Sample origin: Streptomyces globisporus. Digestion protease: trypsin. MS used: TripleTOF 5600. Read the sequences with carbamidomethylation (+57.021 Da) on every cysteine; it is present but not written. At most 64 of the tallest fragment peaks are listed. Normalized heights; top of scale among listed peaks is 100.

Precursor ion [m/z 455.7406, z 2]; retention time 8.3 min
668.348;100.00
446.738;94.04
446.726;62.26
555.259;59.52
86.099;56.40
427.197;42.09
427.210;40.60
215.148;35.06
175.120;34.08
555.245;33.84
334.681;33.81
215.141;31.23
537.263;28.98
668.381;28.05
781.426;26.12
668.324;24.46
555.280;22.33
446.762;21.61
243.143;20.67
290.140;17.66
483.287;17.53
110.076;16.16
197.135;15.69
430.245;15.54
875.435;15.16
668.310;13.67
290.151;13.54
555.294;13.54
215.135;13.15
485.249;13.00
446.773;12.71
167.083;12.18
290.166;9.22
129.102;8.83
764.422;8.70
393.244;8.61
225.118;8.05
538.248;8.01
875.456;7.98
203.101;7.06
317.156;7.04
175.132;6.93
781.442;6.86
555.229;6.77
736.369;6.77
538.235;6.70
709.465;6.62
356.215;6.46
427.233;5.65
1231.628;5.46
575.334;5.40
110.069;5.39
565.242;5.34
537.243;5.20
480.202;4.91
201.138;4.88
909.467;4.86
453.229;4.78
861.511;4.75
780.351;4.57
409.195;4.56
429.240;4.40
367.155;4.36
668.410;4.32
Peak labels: 175.120 [y1], 290.151 [y2], 427.210 [y3], 555.259 [y4], 668.348 [y5], 334.681 [y5^2+], 781.426 [y6], 356.215 [b3], 736.369 [b6], 409.195 [y3-H2O], 537.243 [y4-H2O], 538.235 [y4-NH3], 764.422 [y6-NH3], 215.141 [a2], 446.738 [precursor-H2O^2+], 86.099 [imm L/I], 110.069 [imm H]
Proposed sequence: ELLQHDR
Confidence: confident
Other candidates: n/a
PTMs: none
Share of listed intensity explained: 45%
Backbone bonds with an ion: 6 of 6
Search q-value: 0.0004
From protein: Chaperone protein HtpG (htpG, A0ABN8V391)
Stretches of unproven order: none